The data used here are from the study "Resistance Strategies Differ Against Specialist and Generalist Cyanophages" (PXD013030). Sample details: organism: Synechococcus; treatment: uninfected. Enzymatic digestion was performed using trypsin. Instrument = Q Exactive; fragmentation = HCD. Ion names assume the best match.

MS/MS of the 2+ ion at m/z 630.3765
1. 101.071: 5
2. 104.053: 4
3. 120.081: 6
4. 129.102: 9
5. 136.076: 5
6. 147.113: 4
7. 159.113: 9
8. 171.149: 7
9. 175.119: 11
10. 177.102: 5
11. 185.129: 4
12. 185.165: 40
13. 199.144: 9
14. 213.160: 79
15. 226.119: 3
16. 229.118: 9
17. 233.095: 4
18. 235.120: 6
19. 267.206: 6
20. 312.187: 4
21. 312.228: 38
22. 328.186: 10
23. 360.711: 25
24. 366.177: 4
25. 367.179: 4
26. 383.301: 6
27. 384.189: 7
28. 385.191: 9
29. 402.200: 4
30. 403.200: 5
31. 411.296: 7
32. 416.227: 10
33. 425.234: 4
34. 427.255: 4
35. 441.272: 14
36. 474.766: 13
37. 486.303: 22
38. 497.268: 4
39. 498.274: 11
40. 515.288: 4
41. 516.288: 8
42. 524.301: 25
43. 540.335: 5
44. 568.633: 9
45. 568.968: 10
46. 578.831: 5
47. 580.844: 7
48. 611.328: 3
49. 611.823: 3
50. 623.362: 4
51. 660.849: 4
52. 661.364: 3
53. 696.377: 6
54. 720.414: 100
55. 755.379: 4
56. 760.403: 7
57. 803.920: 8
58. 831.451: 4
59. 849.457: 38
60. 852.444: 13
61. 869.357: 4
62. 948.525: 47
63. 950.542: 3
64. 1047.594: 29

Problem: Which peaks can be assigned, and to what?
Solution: 175.119: y1 +R, 486.303: y4 +PTL, 623.362: y5 +H, 312.187: y5(2+), 720.414: y6 +P, 360.711: y6(2+), 849.457: y7 +E, 425.234: y7(2+), 948.525: y8 +V, 474.766: y8(2+), 1047.594: y9 +V, 524.301: y9(2+), 580.844: y10(2+) +L, 213.160: b2 +VL, 312.228: b3 +V, 411.296: b4 +V, 540.335: b5 +E, 831.451: y7-H2O, 416.227: y7-H2O(2+), 185.165: a2, 383.301: a4, 171.149: VV-CO internal, 199.144: VV internal, 229.118: VE internal, 235.120: PH internal, 328.186: VVE internal, 441.272: LVVE internal

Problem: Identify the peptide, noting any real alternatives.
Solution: VLVVEPHPTLR
Probability correct: 0.99

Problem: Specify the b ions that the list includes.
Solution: b2, b3, b4 and b5.

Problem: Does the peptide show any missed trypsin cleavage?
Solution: None present.